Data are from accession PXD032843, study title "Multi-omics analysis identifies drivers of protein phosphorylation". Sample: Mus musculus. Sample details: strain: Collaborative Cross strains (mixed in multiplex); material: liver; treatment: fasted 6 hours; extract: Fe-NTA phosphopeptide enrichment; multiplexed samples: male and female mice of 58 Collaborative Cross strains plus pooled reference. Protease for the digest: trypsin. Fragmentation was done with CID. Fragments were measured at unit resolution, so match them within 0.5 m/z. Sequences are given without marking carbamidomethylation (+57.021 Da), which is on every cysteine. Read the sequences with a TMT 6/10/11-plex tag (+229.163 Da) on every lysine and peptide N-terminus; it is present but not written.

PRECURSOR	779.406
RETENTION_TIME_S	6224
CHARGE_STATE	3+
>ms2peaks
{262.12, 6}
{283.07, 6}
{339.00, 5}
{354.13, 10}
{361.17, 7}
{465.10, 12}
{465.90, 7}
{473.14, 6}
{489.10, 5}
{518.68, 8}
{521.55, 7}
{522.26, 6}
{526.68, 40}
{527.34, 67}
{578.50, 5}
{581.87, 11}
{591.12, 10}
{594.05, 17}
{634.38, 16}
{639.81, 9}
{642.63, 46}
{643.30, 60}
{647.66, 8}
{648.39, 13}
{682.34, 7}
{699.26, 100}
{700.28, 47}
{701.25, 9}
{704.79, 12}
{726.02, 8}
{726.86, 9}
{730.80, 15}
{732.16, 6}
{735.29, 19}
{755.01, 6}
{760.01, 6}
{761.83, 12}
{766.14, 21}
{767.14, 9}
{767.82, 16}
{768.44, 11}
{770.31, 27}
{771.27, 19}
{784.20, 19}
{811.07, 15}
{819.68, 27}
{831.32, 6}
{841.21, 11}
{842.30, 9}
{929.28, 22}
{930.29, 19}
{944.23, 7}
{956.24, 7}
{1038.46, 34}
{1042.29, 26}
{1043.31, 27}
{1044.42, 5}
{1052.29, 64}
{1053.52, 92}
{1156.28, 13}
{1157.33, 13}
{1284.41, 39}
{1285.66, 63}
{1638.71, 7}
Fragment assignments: {"699.26": "y6", "1052.29": "y10", "643.30": "b9++", "700.28": "y6 isotope", "526.68": "y10++", "1284.41": "b9", "1038.46": "b17++", "819.68": "b13++", "770.31": "y7", "1042.29": "b7", "929.28": "b6", "766.14": "b5", "784.20": "b12++", "735.29": "b12-H3PO4++", "594.05": "b9-H3PO4++", "1156.28": "b8", "465.10": "b6++", "704.79": "y13++", "841.21": "y8", "581.87": "y11-H2O++", "591.12": "y11++", "354.13": "b2-H2O", "767.14": "b5 isotope", "647.66": "y12++", "521.55": "b7++", "361.17": "y3", "944.23": "b7-H3PO4", "831.32": "b6-H3PO4", "262.12": "y2", "489.10": "y4"}
Call: AAS(ph)LNYLNQPNAAPLQVSR 0.98
PTMs: phosphorylation on S3; Formula: C96[13C]4H164N28[15N]O33P; Theoretical neutral mass: 2335.1889 Da; Intensity explained: 55%; Species: Mus musculus; Measured neutral mass: 2335.196 Da